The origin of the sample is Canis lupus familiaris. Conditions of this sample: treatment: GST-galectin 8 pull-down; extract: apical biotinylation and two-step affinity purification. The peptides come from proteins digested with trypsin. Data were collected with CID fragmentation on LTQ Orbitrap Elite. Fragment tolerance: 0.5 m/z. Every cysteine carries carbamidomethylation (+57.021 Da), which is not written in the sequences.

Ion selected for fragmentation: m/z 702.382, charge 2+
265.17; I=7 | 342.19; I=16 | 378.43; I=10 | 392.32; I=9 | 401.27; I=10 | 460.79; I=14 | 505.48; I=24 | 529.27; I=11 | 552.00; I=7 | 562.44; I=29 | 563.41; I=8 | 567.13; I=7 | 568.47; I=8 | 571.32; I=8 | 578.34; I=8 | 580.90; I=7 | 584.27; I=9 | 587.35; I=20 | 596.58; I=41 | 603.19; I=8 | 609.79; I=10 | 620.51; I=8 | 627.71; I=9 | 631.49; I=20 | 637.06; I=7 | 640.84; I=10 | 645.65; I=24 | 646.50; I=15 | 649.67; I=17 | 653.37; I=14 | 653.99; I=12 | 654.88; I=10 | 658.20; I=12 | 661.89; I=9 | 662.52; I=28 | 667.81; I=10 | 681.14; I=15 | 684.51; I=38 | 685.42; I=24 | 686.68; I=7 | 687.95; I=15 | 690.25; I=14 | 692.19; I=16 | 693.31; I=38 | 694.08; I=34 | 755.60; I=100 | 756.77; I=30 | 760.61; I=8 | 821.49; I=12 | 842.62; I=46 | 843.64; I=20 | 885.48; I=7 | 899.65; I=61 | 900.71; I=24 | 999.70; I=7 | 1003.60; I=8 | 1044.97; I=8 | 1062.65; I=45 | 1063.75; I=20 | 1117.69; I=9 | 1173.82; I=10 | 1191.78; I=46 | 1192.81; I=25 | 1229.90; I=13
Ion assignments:
- 755.60: y(6)
- 378.43: y(6)++
- 842.62: y(7)
- 899.65: y(8)
- 1062.65: y(9)
- 1191.78: y(10)
- 596.58: y(10)++
- 505.48: b(4)
- 562.44: b(5)
- 1003.60: b(9)
- 1229.90: b(11)
- 637.06: y(11)-H2O++
- 631.49: b(6)-H2O
- 693.31: parent-H2O++
- 563.41: b(5) M+1
- 756.77: y(6) M+1
- 843.64: y(7) M+1
- 900.71: y(8) M+1
- 1063.75: y(9) M+1
- 1192.81: y(10) M+1
Peptide matches:
* IVEYGSPQELLR 99%
Mods: none; Theoretical neutral mass: 1402.7456 Da; Matched intensity: 52%; Backbone bonds with an ion: 7 of 11; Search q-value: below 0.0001; Precursor neutral mass: 1402.749 Da; Residues the ladder does not order: I1-V2, P7-E9